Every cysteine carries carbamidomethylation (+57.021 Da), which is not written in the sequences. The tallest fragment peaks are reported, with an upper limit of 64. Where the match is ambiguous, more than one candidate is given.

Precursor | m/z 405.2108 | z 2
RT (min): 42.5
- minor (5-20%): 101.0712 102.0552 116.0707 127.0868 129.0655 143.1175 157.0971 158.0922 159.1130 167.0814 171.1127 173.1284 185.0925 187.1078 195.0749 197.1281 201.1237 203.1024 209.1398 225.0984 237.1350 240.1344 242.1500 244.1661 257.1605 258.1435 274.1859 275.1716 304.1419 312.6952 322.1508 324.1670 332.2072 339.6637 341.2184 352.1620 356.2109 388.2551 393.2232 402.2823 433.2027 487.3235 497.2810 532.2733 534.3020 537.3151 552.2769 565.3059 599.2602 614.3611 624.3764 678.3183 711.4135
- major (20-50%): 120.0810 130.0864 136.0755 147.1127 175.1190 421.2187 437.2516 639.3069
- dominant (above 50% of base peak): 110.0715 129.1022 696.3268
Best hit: LGSDYVR
P(correct): 99%
Also possible: nothing close
Modified residues: none; Formula: C35H56N10O12; Calculated mass: 808.4079 Da; Mass error: -1.1 ppm; Share of listed intensity explained: 35%; Backbone bonds with an ion: 6 of 6; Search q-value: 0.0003; Precursor neutral mass: 808.407 Da; Residues whose order the peaks leave open: none
Fragment assignments: 175.1190 (y1), 274.1859 (y2), 437.2516 (y3), 552.2769 (y4), 639.3069 (y5), 696.3268 (y6), 171.1127 (b2), 258.1435 (b3), 158.0922 (y1-NH3), 257.1605 (y2-NH3), 678.3183 (y6-H2O), 339.6637 (y6-H2O 2+), 240.1344 (b3-H2O), 143.1175 (a2), 136.0755 (immonium Y)

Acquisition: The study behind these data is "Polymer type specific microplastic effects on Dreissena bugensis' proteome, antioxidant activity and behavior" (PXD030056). Sample origin: Dreissena rostriformis bugensis. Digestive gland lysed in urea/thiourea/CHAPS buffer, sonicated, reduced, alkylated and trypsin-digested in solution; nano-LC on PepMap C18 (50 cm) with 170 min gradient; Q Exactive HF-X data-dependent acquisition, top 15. Sample details: material: digestive gland. Digestion was done with trypsin. The experiment used Q Exactive HF-X as its mass spectrometer.